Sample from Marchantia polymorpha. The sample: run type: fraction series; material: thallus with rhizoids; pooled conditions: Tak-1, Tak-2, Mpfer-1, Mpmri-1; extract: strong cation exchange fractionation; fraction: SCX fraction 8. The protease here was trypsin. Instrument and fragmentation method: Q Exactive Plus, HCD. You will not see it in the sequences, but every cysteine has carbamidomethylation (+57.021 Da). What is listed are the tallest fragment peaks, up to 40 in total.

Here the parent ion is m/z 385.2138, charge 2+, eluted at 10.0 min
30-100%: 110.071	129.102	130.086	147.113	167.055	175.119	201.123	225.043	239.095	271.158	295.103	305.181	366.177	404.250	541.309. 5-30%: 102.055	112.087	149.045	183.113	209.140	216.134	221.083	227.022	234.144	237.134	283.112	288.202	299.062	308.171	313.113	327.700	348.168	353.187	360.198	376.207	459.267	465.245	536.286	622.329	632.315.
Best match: DLHVASK
Est. probability: 99%
Modified residues: none; Elemental formula: C33H56N10O11; Matched intensity: 59%; Bond coverage: 6 of 6; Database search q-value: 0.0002; Precursor neutral mass: 768.413 Da; Order not shown by the fragments: none
Fragment assignments: 110.071 = immonium H, 129.102 = y(1)-H2O, 130.086 = y(1)-NH3, 147.113 = y(1), 201.123 = a(2), 209.140 = internal HV-CO, 216.134 = y(2)-H2O, 234.144 = y(2), 237.134 = internal HV, 271.158 = y(5)++, 305.181 = y(3), 308.171 = internal HVA, 327.700 = y(6)++, 348.168 = b(3)-H2O, 366.177 = b(3), 376.207 = precursor-H2O++, 404.250 = y(4), 465.245 = b(4), 536.286 = b(5), 541.309 = y(5)